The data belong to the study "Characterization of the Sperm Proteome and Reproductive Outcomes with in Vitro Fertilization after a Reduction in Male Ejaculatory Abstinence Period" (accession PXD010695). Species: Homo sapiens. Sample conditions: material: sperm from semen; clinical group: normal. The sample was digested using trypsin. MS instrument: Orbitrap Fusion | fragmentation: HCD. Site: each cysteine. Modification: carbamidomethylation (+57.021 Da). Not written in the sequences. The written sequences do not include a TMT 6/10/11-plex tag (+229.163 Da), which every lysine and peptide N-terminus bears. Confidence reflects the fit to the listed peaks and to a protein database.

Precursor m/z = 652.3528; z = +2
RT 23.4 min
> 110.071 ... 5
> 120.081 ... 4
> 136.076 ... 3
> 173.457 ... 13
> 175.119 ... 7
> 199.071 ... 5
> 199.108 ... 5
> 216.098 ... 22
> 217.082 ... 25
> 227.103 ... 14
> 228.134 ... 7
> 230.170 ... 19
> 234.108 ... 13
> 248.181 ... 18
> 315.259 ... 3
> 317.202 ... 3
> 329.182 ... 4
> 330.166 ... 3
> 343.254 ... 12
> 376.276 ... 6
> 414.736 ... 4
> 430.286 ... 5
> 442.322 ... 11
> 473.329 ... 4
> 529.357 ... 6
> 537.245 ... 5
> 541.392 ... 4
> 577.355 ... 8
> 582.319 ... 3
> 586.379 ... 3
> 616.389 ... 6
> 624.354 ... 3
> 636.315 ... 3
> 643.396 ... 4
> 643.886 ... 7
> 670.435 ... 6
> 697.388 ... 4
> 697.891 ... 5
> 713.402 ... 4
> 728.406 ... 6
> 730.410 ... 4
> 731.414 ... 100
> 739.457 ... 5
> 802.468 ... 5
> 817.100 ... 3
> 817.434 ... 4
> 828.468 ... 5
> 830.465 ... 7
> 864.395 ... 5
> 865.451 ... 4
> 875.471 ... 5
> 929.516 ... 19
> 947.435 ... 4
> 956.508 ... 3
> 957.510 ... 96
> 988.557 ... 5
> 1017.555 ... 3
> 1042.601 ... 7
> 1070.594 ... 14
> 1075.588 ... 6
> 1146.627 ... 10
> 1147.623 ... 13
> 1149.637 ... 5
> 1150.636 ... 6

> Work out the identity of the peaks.
  234.108 y2
  343.254 b1
  442.322 b2
  529.357 b3
  616.389 b4
  731.414 b5
  828.468 b6
  957.510 b7
  1070.594 b8
  216.098 y2-H2O
  217.082 y2-NH3
  329.182 y3-H2O
  330.166 y3-NH3
  713.402 b5-H2O
  315.259 a1
  929.516 a7
  1042.601 a8
  199.108 PE-CO internal
  227.103 PE internal
  228.134 IN internal
  230.170 cleaved tag

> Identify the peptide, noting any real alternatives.
LVSSDPEINT, 99%